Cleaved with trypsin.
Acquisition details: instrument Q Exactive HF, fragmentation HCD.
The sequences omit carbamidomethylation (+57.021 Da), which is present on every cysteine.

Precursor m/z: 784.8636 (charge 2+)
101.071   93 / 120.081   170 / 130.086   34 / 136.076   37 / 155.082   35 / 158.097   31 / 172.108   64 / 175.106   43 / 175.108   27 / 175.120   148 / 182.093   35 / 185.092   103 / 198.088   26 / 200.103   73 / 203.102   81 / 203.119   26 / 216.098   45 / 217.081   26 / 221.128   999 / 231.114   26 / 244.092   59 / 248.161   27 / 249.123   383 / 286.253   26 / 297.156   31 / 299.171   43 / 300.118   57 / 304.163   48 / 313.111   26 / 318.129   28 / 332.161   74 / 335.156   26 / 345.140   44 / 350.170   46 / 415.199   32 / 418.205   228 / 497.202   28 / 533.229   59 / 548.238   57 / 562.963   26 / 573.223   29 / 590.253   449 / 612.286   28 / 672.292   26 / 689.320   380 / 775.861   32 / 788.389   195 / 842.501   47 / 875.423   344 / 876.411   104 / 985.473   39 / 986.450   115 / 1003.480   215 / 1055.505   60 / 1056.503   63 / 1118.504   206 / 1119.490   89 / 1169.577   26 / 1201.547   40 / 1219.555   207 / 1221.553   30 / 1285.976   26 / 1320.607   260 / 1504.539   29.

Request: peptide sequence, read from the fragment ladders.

Precursor: m/z 784.8636; charge: 2+; neutral mass: 1567.713 Da.

With water plus a proton (19.018) as the starting point, the y ladder from the C-terminus reads:
y1 175.120: +156.102 = R
y2 304.163: +129.043 = E
y3 418.205: +114.042 = N
y4 533.229: +115.024 = D
y5 590.253: +57.024 = G
y6 689.320: +99.067 = V
y7 788.389: +99.069 = V
y8 875.423: +87.034 = S
y9 1003.480: +128.057 = Q
y10 1118.504: +115.024 = D
y11 1219.555: +101.051 = T
y12 1320.607: +101.052 = T
Last y ion to whole peptide (MH+): 248.11 = maybe F + T; order not shown

Here is the b series, read from the N-terminus and starting from a proton (1.007):
b2 249.123: +248.116 = maybe F + T; order not shown
b3 350.170: +101.047 = T

The steps fix [248.116]TTDQSVVGDNER, where a mass stands for residues that they leave open.

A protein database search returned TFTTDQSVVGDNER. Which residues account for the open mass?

248.116 Da is TF, whose residues add up to 248.116.
Its calculated mass is 1567.711 Da, and the precursor gives 1567.713.

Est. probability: 0.99
Explained peaks:
Imm-Q 101.071
Imm-F 120.081
internal-TT-CO 175.108
y1 175.120
internal-TT-H2O 185.092
internal-QS-H2O 198.088
internal-TT 203.102
internal-QS 216.098
internal-TD 217.081
a2 221.128
b2-H2O 231.114
internal-DQ 244.092
b2 249.123
internal-TTD-H2O 300.118
y2 304.163
internal-TTD 318.129
b3-H2O 332.161
internal-TDQ 345.140
b3 350.170
y3 418.205
y4 533.229
b5-H2O 548.238
y5-NH3 573.223
y5 590.253
y6-NH3 672.292
y6 689.320
p-H2O(2+) 775.861
y7 788.389
y8 875.423
y9-H2O 985.473
y9-NH3 986.450
y9 1003.480
y10 1118.504
y11-H2O 1201.547
y11 1219.555
y12 1320.607